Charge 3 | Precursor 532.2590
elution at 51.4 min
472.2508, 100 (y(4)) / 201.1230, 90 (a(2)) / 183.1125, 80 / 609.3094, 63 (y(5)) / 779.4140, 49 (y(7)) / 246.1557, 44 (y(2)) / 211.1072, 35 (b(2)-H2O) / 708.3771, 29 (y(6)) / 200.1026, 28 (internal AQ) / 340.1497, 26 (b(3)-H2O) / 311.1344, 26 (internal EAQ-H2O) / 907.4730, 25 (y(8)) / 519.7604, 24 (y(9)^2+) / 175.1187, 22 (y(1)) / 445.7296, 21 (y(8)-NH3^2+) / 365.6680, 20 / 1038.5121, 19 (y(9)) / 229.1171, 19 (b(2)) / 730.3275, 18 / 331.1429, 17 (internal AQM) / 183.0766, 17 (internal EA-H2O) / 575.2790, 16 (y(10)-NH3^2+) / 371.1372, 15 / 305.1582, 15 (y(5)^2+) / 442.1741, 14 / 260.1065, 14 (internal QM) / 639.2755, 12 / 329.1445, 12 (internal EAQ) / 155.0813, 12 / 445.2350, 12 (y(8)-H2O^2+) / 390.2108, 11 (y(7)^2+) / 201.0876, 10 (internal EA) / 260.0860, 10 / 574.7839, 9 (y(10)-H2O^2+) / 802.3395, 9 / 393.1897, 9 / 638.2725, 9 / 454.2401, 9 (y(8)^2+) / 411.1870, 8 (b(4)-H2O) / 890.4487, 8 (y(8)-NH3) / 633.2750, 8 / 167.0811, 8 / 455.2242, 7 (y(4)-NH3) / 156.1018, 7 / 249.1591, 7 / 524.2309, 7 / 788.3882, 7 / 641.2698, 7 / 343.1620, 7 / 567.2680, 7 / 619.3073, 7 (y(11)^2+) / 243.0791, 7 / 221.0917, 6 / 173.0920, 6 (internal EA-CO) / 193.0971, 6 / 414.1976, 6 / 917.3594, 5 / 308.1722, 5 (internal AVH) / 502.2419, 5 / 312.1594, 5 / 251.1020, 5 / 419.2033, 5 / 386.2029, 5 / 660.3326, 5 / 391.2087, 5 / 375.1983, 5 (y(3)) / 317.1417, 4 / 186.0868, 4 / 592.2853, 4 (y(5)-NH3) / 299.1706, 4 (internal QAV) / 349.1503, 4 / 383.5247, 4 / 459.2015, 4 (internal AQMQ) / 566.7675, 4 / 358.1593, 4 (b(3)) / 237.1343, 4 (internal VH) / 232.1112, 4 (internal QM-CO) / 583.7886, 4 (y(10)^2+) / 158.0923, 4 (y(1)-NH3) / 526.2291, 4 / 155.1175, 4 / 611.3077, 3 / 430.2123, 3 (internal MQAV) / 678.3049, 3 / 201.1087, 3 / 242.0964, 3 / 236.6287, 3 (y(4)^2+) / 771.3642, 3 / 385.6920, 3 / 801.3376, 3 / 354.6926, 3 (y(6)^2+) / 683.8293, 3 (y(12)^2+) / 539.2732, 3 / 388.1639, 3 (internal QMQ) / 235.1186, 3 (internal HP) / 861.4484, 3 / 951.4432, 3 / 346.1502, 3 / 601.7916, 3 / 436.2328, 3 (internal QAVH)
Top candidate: EVEAQMQAVHPEAR
Estimated probability: 0.99
Modified residues: none | Mass error: -1.1 ppm | Cleavages seen: 12 of 13 | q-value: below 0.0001 | Protein match: Acetylornithine deacetylase (argE-1, Q5LPN6) | Position in protein: 284-297 | Species: Ruegeria pomeroyi | Neutral mass: 1593.755 Da

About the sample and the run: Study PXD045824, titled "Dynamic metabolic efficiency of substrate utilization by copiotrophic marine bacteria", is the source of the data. Species in the dataset: Alteromonas macleodii and Ruegeria pomeroyi DSS-3. Conditions of this sample: strain: DSS-3; material: cells; medium: acetate. The digesting enzyme was trypsin. The mass spectrometer was Orbitrap Fusion.